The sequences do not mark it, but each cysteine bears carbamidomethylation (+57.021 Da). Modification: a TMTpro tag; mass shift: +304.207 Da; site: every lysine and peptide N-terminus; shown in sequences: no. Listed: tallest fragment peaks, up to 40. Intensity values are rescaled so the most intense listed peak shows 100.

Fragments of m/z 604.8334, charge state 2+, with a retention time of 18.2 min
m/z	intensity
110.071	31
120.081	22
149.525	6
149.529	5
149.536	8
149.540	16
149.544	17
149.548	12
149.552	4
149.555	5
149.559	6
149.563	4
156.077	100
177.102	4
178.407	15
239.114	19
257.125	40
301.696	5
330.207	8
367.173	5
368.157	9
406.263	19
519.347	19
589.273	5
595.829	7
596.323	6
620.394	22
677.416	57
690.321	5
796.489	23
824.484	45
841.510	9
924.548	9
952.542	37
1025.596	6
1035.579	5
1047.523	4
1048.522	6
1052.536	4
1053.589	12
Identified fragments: 156.077 y1 +H, 257.125 y2 +T, 589.273 y5 +GFQ, 690.321 y6 +T, 406.263 b1 +T, 519.347 b2 +I, 620.394 b3 +T, 677.416 b4 +G, 824.484 b5 +F, 952.542 b6 +Q, 1053.589 b7 +T, 239.114 y2-H2O, 367.173 y3-H2O, 368.157 y3-NH3, 1035.579 b7-H2O, 796.489 a5, 924.548 a6, 1025.596 a7, 595.829 precursor-H2O^2+, 596.323 precursor-NH3^2+, 110.071 Imm-H, 120.081 Imm-F
Peptide matches:
1. TITGFQTH | 99%
Modifications: only the fixed ones; Chemical formula: C48[13C]7H86N12[15N]2O16; Theoretical neutral mass: 1207.6522 Da; Error: +0.1 ppm; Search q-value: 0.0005; Taxon: Homo sapiens; Observed mass: 1207.652 Da; Specificity: one end was not made by the enzyme; Order not fixed by the main ion series: none

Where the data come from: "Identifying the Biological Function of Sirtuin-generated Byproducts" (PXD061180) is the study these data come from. The sample is from Homo sapiens. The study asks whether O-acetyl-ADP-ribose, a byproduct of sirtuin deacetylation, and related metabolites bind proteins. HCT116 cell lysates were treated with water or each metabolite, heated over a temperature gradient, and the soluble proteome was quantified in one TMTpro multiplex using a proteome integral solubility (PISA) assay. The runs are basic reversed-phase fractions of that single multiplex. Sample details: strain: HCT116; material: cell lysate; extract: soluble fraction after 48-58 °C heat gradient; multiplexed treatments: water control, O-acetyl-ADP-ribose, ADP-ribose, nicotinamide, NAD, AMP (1 mM each). The protease used was trypsin. For these measurements the instrument was Orbitrap Fusion Lumos and fragmentation was done by HCD.